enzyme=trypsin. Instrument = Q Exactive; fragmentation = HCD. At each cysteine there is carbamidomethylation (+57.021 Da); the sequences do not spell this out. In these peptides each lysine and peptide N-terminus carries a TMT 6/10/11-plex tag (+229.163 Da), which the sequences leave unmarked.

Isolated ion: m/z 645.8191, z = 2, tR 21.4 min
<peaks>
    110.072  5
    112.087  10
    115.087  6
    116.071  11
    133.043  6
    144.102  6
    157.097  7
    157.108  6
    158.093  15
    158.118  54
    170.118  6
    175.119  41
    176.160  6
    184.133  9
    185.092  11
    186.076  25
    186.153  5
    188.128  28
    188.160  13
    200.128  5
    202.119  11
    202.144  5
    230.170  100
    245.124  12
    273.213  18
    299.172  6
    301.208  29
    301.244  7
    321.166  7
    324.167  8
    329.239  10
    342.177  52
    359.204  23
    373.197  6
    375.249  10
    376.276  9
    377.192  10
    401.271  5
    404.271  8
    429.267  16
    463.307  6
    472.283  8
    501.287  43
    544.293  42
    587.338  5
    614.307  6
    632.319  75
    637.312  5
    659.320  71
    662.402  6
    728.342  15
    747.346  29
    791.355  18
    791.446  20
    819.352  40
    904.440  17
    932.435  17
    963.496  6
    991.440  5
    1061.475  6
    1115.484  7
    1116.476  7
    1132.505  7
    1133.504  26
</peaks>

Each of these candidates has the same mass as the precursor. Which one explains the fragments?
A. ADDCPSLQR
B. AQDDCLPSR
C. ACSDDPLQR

Answer B: AQDDCLPSR.

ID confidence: confident, 99%
Peak identities: 230.170 [cleaved tag] | 632.319 [y5] | 659.320 [b4] | 342.177 [y3-NH3] | 544.293 [b3] | 175.119 [y1] | 819.352 [b5] | 747.346 [y6] | 301.208 [b1] | 359.204 [y3] | 273.213 [a1] | 791.355 [a5] | 932.435 [b6] | 904.440 [a6] | 429.267 [b2] | 158.093 [y1-NH3] | 245.124 [y2-NH3] | 185.092 [internal PS] | 112.087 [R-NH3 immonium] | 472.283 [y4] | 157.097 [internal PS-CO] | 133.043 [C(cam) immonium] | 614.307 [y5-H2O] | 157.108 [y1-H2O] | 637.312 [parent-NH3^2] | 401.271 [a2]